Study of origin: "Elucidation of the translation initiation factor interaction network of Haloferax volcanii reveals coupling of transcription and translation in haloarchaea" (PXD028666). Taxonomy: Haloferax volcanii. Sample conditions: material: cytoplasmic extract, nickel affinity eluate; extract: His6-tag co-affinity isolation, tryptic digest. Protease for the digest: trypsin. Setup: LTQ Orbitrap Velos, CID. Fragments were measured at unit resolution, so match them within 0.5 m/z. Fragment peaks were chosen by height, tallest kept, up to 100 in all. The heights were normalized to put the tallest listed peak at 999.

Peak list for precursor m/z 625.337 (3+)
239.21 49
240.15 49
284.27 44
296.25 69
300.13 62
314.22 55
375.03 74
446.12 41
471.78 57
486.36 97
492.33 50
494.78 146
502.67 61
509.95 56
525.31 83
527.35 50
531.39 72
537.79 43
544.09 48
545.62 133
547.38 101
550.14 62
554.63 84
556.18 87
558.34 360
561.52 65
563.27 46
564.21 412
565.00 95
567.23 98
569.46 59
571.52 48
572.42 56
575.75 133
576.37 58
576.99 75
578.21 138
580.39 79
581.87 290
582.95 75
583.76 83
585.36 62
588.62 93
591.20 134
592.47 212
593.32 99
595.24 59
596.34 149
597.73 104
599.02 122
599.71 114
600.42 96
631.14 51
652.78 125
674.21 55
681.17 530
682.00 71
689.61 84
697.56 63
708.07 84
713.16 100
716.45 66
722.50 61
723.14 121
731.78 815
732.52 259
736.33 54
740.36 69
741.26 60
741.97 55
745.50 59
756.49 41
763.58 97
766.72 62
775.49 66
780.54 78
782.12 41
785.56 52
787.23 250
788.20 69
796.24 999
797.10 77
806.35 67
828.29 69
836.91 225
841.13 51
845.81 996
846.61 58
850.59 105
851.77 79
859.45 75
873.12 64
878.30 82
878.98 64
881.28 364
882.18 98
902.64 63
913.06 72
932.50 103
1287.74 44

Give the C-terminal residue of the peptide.
The residue is arginine (R).

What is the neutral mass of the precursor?
1872.989 Da, which is the difference m/z − 1.00728 multiplied by 3.

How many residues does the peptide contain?
It has 18 residues.

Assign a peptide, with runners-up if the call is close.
{"LAVETGTLGIREHGAGHR": "near certain"}

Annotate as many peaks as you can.
763.58 = y7, 545.62 = y10²⁺, 652.78 = y12²⁺, 681.17 = y13²⁺, 731.78 = y14²⁺, 796.24 = y15²⁺, 845.81 = y16²⁺, 564.21 = y16³⁺, 881.28 = y17²⁺, 284.27 = b3, 785.56 = b8, 556.18 = b11²⁺, 689.61 = b13²⁺, 782.12 = b16²⁺, 850.59 = b17²⁺, 547.38 = b11-H2O²⁺, 486.36 = a5

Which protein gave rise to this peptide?
Putative nickel insertion protein (larC, A0A8T5C467), residues 404 to 421.

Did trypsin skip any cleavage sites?
Missed cleavages: 1; C-terminal to R11.